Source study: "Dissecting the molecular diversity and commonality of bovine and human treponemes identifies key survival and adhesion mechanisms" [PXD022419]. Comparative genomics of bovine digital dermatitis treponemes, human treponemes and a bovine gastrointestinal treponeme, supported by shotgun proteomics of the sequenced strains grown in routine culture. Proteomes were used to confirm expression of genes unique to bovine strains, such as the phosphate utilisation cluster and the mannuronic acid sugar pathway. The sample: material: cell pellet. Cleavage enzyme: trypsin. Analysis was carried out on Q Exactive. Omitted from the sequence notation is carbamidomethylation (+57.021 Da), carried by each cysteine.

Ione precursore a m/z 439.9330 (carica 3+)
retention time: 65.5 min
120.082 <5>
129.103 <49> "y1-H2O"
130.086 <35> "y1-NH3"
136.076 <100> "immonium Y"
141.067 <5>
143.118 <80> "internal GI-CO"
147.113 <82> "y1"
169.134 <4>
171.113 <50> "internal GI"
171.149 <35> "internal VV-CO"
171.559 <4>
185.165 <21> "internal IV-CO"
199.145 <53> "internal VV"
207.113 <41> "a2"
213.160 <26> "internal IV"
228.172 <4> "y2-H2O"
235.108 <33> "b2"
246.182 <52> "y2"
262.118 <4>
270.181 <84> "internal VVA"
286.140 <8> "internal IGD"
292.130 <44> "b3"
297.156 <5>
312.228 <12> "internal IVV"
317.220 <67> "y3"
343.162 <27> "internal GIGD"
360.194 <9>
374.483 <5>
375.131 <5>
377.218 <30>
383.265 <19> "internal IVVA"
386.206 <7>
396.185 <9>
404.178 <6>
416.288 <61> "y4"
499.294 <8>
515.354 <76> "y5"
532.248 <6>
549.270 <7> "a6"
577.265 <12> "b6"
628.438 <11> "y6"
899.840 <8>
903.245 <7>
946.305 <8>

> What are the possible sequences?
* YAGIGDIIVVAVK (almost certain)

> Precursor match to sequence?
The mass error is +5.1 ppm, as the calculated m/z is 439.9307.

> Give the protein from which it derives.
Large ribosomal subunit protein uL14 (rplN, A0A0B7H2R9, Treponema phagedenis), residues 32 to 44; the same sequence is also encoded elsewhere (other genes: 2).

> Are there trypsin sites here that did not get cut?
Missed cleavages: none.

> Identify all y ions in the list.
y1, y2, y3, y4, y5 and y6.